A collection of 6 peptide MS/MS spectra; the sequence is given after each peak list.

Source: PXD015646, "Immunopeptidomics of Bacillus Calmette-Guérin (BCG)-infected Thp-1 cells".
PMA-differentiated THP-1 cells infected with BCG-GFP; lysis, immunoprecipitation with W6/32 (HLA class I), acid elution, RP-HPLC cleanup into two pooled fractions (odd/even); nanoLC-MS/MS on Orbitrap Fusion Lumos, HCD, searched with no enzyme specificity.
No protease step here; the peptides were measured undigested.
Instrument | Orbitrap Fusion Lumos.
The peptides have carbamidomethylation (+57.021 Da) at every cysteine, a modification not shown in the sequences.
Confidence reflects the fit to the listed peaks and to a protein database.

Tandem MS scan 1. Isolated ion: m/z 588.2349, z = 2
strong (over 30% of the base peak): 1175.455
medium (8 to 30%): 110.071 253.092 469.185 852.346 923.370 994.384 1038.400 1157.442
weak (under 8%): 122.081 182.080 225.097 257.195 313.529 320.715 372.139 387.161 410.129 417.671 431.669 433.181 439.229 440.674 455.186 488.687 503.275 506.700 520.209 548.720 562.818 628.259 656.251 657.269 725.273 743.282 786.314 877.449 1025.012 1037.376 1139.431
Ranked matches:
* HDHEHSHGGY (prob. 99%)
Modified residues: none | Molecular formula: C49H62N18O17 | Precursor error: +1.0 ppm | Share of listed intensity explained: 72% | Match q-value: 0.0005 | Source protein: Zinc transporter SLC39A7 (SLC39A7, Q92504) | Residues: 108-117
Peak assignments:
ion	m/z
y1	182.080
y4	433.181
y5	520.209
y6	657.269
y7	786.314
y8	923.370
y9	1038.400
b2	253.092
b5	656.251
b6	743.282
b7^2+	440.674
b8^2+	469.185
b9	994.384
b6-H2O	725.273
b7-H2O^2+	431.669
b9-H2O^2+	488.687
a2	225.097
a5	628.259
p	1175.455
imm H	110.071

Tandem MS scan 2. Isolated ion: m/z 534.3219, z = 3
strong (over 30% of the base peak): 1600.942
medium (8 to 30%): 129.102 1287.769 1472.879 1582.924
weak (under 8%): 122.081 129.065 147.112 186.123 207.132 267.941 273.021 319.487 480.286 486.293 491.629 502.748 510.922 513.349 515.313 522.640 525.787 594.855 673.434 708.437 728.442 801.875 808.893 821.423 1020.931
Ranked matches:
* GAGKVTKSAQKAQKAK (prob. 90%)
Modified residues: none | Molecular formula: C68H125N23O21 | Precursor error: +1.1 ppm | Share of listed intensity explained: 76% | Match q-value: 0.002
Peak assignments:
ion	m/z
y1	147.112
y6	673.434
y9^2+	480.286
y11^2+	594.855
y12	1287.769
y13^2+	708.437
y14	1472.879
y15^3+	515.313
b2	129.065
b5^2+	207.132
y1-H2O	129.102
y14-NH3^2+	728.442
p	1600.942

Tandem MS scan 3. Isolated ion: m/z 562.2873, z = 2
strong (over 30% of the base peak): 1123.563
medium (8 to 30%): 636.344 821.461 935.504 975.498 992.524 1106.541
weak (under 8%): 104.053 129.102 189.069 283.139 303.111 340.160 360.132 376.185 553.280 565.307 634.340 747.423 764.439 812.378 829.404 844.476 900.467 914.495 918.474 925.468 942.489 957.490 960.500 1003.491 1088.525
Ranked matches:
* MGNGKANRLY (prob. 99%)
Modified residues: none | Molecular formula: C47H78N16O14S | Precursor error: -0.3 ppm | Share of listed intensity explained: 85% | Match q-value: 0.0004 | Source protein: Stromal membrane-associated protein 2 (SMAP2, Q8WU79) | Residues: 84-93
Peak assignments:
ion	m/z
y4	565.307
y5	636.344
y6	764.439
y7	821.461
y8	935.504
y9	992.524
b2	189.069
b3	303.111
b4	360.132
b8	829.404
b9	942.489
y8-NH3	918.474
y9-NH3	975.498
b8-NH3	812.378
b9-NH3	925.468
a9	914.495
p-H2O^2+	553.280
p	1123.563
imm M	104.053

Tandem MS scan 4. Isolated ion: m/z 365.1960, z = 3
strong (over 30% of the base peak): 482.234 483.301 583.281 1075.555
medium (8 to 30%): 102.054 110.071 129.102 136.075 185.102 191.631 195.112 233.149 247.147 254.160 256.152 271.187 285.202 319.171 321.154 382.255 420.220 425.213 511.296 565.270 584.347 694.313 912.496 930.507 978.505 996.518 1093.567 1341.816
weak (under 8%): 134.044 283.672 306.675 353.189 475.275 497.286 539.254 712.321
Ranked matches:
* PRKETGSRY (prob. 99%)
Modified residues: none | Molecular formula: C46H76N16O15 | Precursor error: -1.3 ppm | Share of listed intensity explained: 67% | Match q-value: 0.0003 | Source protein: Ubiquitin carboxyl-terminal hydrolase 19 (USP19, O94966) | Residues: 39-47
Peak assignments:
ion	m/z
y3	425.213
y4	482.234
y5	583.281
y6	712.321
y8	996.518
b2	254.160
b3	382.255
b3^2+	191.631
b4	511.296
b4^2+	256.152
b5^2+	306.675
b8	912.496
y2-NH3	321.154
y5-H2O	565.270
y6-H2O	694.313
y8-H2O	978.505
b4-H2O^2+	247.147
a4	483.301
p	1093.567
internal RK	285.202
imm E	102.054
imm Y	136.075

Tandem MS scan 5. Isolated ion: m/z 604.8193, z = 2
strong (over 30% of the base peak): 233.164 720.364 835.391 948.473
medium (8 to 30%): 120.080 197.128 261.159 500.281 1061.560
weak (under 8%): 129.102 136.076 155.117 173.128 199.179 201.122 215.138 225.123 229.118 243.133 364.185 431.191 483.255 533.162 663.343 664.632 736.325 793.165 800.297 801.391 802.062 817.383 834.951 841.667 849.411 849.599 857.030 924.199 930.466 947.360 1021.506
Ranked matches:
* FLIDGYPREV (prob. 99%)
Modified residues: none | Molecular formula: C57H85N13O16 | Precursor error: +0.3 ppm | Share of listed intensity explained: 81% | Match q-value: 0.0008
Peak assignments:
ion	m/z
y4	500.281
y5	663.343
y6	720.364
y7	835.391
y8	948.473
y9	1061.560
b2	261.159
y2-H2O	229.118
y4-NH3	483.255
y7-H2O	817.383
y8-H2O	930.466
a2	233.164
imm F	120.080
imm Y	136.076

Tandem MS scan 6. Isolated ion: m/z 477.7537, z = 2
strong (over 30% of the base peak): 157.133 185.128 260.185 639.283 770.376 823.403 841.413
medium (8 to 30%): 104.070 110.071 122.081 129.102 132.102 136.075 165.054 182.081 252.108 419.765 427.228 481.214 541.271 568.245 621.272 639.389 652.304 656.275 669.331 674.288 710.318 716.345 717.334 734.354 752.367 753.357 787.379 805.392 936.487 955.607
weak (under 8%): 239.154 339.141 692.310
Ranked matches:
* LATQNHSAL (prob. 99%)
Modified residues: none | Molecular formula: C40H67N13O14 | Precursor error: -0.2 ppm | Share of listed intensity explained: 56% | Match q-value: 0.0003 | Source protein: ARF GTPase-activating protein GIT2 (GIT2, Q14161) | Residues: 299-307
Peak assignments:
ion	m/z
y1	132.102
y4	427.228
y5	541.271
y6	669.331
y7	770.376
y8	841.413
b2	185.128
b7	752.367
b8	823.403
y6-NH3	652.304
y7-NH3	753.357
b7-H2O	734.354
b8-H2O	805.392
a2	157.133
internal NH	252.108
internal NHS	339.141
internal TQNH	481.214
imm H	110.071